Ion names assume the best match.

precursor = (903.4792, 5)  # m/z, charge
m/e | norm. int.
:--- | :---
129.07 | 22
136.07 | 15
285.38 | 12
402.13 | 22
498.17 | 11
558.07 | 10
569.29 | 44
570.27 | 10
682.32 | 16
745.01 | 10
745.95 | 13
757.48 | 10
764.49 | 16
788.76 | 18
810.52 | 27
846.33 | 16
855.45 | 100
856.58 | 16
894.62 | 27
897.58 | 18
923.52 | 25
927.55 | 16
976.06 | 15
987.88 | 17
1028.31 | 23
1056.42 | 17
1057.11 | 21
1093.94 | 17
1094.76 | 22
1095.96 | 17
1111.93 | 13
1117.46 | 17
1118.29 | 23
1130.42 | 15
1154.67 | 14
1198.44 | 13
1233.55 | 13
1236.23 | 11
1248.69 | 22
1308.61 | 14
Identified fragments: -
Hits: no confident match
Precursor neutral mass: 4512.360 Da

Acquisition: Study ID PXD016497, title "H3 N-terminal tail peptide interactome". The sample was prepared from Xenopus laevis. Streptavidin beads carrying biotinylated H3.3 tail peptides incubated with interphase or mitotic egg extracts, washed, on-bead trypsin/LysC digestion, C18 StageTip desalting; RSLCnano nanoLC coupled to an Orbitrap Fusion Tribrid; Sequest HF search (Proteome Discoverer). The enzyme used for digestion was trypsin. Which fragmentation method? HCD. Fragment masses are of low resolution, good to about 0.5 m/z.